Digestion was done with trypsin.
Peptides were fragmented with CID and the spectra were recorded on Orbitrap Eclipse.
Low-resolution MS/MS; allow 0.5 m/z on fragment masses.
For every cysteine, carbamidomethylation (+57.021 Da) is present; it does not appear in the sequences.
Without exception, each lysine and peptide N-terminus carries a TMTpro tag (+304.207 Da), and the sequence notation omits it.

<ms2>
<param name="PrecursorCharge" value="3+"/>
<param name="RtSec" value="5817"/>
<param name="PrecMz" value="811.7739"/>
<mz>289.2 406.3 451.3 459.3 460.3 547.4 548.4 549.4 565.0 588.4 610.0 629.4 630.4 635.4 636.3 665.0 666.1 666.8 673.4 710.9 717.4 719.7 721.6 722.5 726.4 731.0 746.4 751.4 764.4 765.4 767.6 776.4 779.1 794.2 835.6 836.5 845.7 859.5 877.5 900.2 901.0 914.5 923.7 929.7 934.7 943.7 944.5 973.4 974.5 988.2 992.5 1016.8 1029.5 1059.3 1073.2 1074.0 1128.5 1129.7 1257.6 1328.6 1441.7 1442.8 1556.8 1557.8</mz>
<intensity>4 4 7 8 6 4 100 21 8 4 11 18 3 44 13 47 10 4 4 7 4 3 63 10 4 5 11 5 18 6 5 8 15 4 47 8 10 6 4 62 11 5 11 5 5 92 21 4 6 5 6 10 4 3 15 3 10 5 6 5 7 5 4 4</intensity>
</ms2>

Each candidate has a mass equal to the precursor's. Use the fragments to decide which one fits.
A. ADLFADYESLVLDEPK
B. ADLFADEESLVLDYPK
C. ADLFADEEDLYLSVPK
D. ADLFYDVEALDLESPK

Candidate D. Totals of matched b and y ions: 4 for A, 4 for B, 4 for C and 15 for D.

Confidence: 0.99
Explained peaks: 451.3 (y1) | 548.4 (y2) | 635.4 (y3) | 764.4 (y4) | 877.5 (y5) | 992.5 (y6) | 751.4 (b4) | 914.5 (b5) | 1128.5 (b7) | 1257.6 (b8) | 629.4 (b8++) | 1328.6 (b9) | 665.0 (b9++) | 1441.7 (b10) | 721.6 (b10++) | 1556.8 (b11) | 779.1 (b11++) | 835.6 (b12++) | 900.2 (b13++) | 943.7 (b14++) | 746.4 (y4-H2O) | 859.5 (y5-H2O) | 974.5 (y6-H2O) | 549.4 (y2 iso1) | 636.3 (y3 iso1) | 765.4 (y4 iso1) | 1129.7 (b7 iso1) | 1442.8 (b10 iso1) | 1557.8 (b11 iso1)